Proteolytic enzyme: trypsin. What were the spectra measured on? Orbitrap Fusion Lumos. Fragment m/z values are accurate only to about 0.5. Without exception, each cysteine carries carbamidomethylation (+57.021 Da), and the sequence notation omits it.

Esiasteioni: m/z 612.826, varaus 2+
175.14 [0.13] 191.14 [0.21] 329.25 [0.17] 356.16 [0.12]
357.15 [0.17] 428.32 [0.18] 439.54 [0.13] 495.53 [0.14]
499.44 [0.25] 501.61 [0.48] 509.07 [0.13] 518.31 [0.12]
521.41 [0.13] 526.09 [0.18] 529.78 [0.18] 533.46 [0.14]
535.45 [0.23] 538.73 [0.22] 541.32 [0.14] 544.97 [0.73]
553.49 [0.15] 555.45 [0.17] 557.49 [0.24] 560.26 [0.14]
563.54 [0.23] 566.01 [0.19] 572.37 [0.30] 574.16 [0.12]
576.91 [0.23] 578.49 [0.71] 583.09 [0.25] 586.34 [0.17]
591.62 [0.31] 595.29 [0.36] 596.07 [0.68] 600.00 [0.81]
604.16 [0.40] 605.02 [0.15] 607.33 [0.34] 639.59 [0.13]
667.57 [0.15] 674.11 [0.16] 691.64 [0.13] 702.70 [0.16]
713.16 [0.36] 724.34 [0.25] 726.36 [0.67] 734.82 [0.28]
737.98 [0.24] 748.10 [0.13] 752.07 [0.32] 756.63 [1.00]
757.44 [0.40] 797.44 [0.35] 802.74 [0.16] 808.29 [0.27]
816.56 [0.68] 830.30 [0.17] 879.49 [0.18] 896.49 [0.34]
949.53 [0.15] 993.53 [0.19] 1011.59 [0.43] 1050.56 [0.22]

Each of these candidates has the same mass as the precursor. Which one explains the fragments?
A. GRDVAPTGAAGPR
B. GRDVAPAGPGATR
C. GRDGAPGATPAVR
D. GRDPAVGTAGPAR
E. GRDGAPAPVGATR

GRDVAPAGPGATR, listed as B. Matching b and y ions: 11 for A, 16 for B, 6 for C, 8 for D and 9 for E.

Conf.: almost certain
Matched peaks: 596.07 (b6), 726.36 (y8), 1011.59 (y11), 604.16 (prec-H2O(2+)), 797.44 (y9), 896.49 (y10), 724.34 (b8), 499.44 (b5), 1050.56 (b12), 993.53 (y11-H2O), 879.49 (y10-NH3), 428.32 (b4), 329.25 (b3), 949.53 (b11), 541.32 (y6-NH3), 175.14 (y1)